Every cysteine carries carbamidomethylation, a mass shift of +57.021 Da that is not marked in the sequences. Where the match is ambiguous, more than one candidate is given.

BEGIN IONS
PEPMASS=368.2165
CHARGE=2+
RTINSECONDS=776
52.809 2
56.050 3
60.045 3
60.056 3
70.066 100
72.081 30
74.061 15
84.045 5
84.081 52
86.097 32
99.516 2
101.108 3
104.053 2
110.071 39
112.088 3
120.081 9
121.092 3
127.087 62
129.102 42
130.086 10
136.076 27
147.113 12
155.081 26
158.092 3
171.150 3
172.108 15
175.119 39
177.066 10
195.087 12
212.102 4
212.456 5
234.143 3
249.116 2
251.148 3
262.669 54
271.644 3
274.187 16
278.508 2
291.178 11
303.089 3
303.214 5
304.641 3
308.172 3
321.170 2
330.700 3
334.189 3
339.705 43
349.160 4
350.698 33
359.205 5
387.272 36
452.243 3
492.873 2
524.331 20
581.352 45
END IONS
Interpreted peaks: imm P at 70.07, imm V at 72.08, imm L/I at 86.10, imm H at 110.07, imm R-NH3 at 112.09, a2 at 127.09, b2 at 155.08, y1-NH3 at 158.09, y1 at 175.12, internal GH at 195.09, b3 at 212.10, internal HI at 251.15, y4^2+ at 262.67, y2 at 274.19, y5^2+ at 291.18, internal GHI at 308.17, y6^2+ at 339.71, b4 at 349.16, y3 at 387.27, y4 at 524.33, y5 at 581.35
Best candidate: GPGHIVR (almost certain)
Mods: none | Elemental formula: C32H54N12O8 | Theoretical neutral mass: 734.4188 Da | Mass error: -0.4 ppm | Share of listed intensity explained: 66% | Cleavages seen: 6 of 6 | Observed mass: 734.418 Da

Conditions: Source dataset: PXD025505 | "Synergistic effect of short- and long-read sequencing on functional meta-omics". Sample details: organism: human gut metagenome; material: feces; clinical group: healthy; extract: protein fraction from sequential DNA/RNA/protein extraction, in-gel tryptic digest. Protease: trypsin. The spectra were recorded on Q Exactive HF.